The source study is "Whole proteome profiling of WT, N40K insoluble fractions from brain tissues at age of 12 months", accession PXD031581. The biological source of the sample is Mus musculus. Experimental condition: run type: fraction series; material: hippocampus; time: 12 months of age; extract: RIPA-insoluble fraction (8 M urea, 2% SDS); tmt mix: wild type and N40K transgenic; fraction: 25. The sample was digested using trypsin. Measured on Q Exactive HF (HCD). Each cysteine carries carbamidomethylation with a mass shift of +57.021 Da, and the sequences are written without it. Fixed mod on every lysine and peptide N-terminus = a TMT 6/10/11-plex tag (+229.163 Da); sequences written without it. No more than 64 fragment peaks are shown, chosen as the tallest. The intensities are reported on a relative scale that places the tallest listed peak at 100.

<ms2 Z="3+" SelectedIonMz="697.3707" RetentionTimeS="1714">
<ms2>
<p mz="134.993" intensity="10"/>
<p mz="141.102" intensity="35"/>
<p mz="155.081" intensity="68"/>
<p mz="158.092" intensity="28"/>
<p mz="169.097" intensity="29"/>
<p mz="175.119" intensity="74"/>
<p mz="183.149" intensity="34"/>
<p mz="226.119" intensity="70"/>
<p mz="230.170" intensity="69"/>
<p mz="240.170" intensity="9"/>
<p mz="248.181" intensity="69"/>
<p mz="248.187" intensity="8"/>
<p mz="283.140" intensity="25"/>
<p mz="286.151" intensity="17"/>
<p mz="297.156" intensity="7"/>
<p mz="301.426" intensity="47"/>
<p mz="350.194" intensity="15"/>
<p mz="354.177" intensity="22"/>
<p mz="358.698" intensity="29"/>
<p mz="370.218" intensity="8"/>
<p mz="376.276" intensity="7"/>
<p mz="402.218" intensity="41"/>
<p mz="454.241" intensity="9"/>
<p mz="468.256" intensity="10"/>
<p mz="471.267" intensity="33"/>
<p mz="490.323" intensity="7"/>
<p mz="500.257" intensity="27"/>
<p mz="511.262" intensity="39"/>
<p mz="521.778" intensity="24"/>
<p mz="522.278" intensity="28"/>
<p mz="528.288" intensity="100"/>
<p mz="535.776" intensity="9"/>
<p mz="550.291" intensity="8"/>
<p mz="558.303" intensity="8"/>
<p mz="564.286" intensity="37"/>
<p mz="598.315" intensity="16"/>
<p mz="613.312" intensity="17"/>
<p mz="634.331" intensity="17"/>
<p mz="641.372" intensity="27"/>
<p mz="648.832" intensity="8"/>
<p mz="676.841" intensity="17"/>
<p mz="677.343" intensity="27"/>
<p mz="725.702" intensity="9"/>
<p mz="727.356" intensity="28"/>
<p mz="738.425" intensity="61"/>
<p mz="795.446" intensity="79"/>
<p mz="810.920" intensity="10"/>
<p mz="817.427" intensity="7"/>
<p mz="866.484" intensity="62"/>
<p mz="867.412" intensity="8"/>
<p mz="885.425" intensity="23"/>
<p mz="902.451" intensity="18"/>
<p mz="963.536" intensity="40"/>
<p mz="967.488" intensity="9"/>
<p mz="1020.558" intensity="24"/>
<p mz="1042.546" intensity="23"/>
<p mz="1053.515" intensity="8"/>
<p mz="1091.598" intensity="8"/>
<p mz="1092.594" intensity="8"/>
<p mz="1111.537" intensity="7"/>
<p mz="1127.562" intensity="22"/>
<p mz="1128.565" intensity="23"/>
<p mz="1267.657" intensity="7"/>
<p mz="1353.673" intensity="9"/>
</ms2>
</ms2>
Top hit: GDRGETGPAGPAGPIGPAGAR, almost certain, 99%
Modified residues: only the fixed ones
Elemental formula: C85[13C]4H145N28[15N]O29
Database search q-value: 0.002
Organism: Mus musculus
Cleavage: one end was not made by the enzyme
Stretches of unproven order: G1-D2, R3-G7, P17-A20
Fragment annotation:
| m/z | ion |
|---|---|
| 141.10 | internal-PA-CO |
| 155.08 | internal-GP |
| 158.09 | y1-NH3 |
| 169.10 | internal-PA |
| 175.12 | y1 |
| 226.12 | internal-GPA |
| 230.17 | whole tag |
| 283.14 | internal-GPAG |
| 286.15 | y3-NH3 |
| 297.16 | internal-AGPA |
| 402.22 | b2 |
| 454.24 | y5-NH3 |
| 471.27 | y5 |
| 500.26 | b8++ |
| 511.26 | y6-NH3 |
| 528.29 | y6 |
| 535.78 | b9++ |
| 564.29 | b10++ |
| 598.32 | b4-NH3 |
| 641.37 | y7 |
| 676.84 | b13++ |
| 677.34 | b13++ 13C |
| 727.36 | b5-NH3 |
| 738.43 | y8 |
| 795.45 | y9 |
| 866.48 | y10 |
| 885.43 | b7-NH3 |
| 902.45 | b7 |
| 963.54 | y11 |
| 1020.56 | y12 |
| 1053.52 | b9-NH3 |
| 1091.60 | y13 |
| 1092.59 | y13 13C |
| 1127.56 | b10 |
| 1128.57 | b10 13C |